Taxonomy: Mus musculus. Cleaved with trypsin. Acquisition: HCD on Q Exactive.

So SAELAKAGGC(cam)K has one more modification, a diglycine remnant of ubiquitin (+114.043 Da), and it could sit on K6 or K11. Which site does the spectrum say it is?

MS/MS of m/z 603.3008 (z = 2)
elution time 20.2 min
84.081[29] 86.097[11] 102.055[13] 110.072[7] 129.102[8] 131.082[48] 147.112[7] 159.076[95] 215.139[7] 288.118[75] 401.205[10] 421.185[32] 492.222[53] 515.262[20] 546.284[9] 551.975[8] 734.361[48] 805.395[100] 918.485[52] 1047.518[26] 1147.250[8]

The site is K6, that is, SAELAK(gg)AGGC(cam)K. ion(s): y1 at 147.112 and y5 at 492.222 | fits: K6 | does not fit: K11.

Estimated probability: 99%
Peak annotations: 84.081 is immonium K-NH3, 86.097 is immonium L/I, 102.055 is immonium E, 129.102 is y1-H2O, 131.082 is a2, 147.112 is y1, 159.076 is b2, 288.118 is b3, 401.205 is b4, 421.185 is y4, 492.222 is y5, 515.262 is y9-H2O^2+, 734.361 is y6, 805.395 is y7, 918.485 is y8, 1047.518 is y9